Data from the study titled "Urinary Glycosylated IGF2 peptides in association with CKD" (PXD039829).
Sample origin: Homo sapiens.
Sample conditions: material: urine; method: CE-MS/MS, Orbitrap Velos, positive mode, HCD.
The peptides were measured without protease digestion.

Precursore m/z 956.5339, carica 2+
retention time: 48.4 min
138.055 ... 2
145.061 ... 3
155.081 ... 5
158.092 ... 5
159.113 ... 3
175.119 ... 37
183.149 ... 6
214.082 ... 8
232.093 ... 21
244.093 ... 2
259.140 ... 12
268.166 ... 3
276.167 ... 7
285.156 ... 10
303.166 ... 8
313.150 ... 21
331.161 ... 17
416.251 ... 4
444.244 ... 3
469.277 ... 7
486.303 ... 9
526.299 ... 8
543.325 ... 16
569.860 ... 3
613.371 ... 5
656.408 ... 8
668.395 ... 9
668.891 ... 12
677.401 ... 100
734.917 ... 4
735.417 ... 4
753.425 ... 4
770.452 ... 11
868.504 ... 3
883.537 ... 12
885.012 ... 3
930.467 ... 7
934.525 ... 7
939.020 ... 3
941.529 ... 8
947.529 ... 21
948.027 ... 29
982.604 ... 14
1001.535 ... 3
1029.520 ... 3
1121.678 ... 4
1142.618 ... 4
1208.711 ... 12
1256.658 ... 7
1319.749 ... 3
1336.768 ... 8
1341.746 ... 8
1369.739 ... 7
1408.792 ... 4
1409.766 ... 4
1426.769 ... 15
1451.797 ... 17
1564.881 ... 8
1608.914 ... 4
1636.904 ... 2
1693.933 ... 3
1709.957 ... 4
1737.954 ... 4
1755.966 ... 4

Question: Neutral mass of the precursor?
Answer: Multiplying (m/z − 1.00728) by 2 gives a neutral mass of 1911.053 Da.

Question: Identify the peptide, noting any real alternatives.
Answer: SGSVIDQSRVLNLGPITR (confident)

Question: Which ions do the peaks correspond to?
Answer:
175.119,y1
276.167,y2
486.303,y4
543.325,y5
656.408,y6
770.452,y7
883.537,y8
982.604,y9
569.860,y10(2+)
613.371,y11(2+)
677.401,y12(2+)
734.917,y13(2+)
145.061,b2
232.093,b3
331.161,b4
444.244,b5
930.467,b9
1142.618,b11
1256.658,b12
1369.739,b13
1426.769,b14
1636.904,b16
1737.954,b17
158.092,y1-NH3
259.140,y2-NH3
469.277,y4-NH3
526.299,y5-NH3
753.425,y7-NH3
1121.678,y10-NH3
1208.711,y11-NH3
1336.768,y12-NH3
668.395,y12-H2O(2+)
668.891,y12-NH3(2+)
1451.797,y13-NH3
1564.881,y14-NH3
214.082,b3-H2O
313.150,b4-H2O
303.166,a4
416.251,a5
1341.746,a13
1608.914,a16
1709.957,a17
947.529,precursor-H2O(2+)
948.027,precursor-NH3(2+)
155.081,internal-GP
244.093,internal-DQ
268.166,internal-LGP
285.156,internal-NLG
735.417,y13(2+) isotope

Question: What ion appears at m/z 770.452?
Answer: That peak, m/z 770.452, is y7: the last 7 residues (NLGPITR), charge 1+.